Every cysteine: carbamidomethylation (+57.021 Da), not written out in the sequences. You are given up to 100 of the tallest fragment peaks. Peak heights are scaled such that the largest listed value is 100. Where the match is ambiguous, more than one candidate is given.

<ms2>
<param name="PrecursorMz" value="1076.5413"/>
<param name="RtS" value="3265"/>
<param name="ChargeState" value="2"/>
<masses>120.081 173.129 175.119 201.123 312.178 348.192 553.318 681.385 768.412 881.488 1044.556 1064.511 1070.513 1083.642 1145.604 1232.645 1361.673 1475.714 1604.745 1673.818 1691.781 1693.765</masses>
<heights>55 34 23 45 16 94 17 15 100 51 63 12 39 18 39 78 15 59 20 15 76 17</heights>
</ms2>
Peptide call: SLFLSENESTYISQGAIHR
Match probability: 99%
Also possible: n/a
Modifications: none | Formula: C94H146N26O32 | Calculated mass: 2151.0596 Da | Precursor mass error: +3.9 ppm | Explained intensity: 90% | Cleavages seen: 15 of 18 | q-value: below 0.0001 | Species: Brucella abortus
Explained peaks: 120.08 F immonium | 173.13 a2 | 175.12 y1 | 201.12 b2 | 312.18 y2 | 348.19 b3 | 553.32 y5 | 681.39 y6 | 768.41 y7 | 881.49 y8 | 1044.56 y9 | 1145.60 y10 | 1232.65 y11 | 1361.67 y12 | 1475.71 y13 | 1604.75 y14 | 1673.82 y15-H2O | 1691.78 y15

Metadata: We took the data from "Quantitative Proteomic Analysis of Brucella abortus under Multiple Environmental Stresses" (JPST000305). Organism: Brucella abortus. Brucella abortus was exposed for 3 h to seven single stresses (serum, nutrient starvation, acid/heat/salt/osmotic, peroxide/nitric oxide, oxygen deficiency, iron limitation, polymyxin B) and a combined multi-stress, then compared with a control grown in tryptic soy broth. Label-free proteomics quantified the proteome changes, with two biological and two technical replicates per condition. Digest: trypsin. Data acquired on Q Exactive.